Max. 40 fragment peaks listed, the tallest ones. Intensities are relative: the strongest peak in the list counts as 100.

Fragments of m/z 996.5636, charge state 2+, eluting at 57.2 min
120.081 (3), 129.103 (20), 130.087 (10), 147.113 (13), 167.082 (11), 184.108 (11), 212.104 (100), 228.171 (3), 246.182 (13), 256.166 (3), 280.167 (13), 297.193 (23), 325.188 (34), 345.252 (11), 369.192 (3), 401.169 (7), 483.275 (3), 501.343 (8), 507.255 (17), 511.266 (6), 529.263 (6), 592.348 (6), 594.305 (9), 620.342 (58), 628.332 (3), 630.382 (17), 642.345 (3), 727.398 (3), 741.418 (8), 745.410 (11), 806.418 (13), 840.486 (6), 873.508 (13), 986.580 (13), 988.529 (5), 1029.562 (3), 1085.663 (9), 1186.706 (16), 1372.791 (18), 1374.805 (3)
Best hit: [-17.0265]-QALPNIWTVLKDEGVVVK
Reliability: 0.99
Other contenders: none in contention
Elemental formula: C93H150N22O26 | Error: +1.7 ppm | Cleavages seen: 12 of 17 | From protein: Poly(A)-specific ribonuclease PNLDC1 (PNLDC1, Q8NA58) | Position in protein: 189-206 | Protein's organism: Homo sapiens
Fragment ions: internal-PN at 212.10, b6 at 620.34, internal-LPN at 325.19, y1-H2O at 129.10, y12 at 1372.79, b5 at 507.26, y6 at 630.38, y11 at 1186.71, b7 at 806.42, y2 at 246.18, y9 at 986.58, y1 at 147.11, y8 at 873.51, internal-PN-CO at 184.11, y3 at 345.25, y7 at 745.41, y1-NH3 at 130.09, y10 at 1085.66, y5 at 501.34, internal-DEGV at 401.17, internal-PNIW at 511.27, y15-NH3++ at 840.49, a6 at 592.35, b9-H2O at 988.53, y7-H2O at 727.40, internal-GVV at 256.17, y2-H2O at 228.17

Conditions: The sample was obtained from Homo sapiens. Cleavage enzyme: trypsin. Acquired with HCD fragmentation.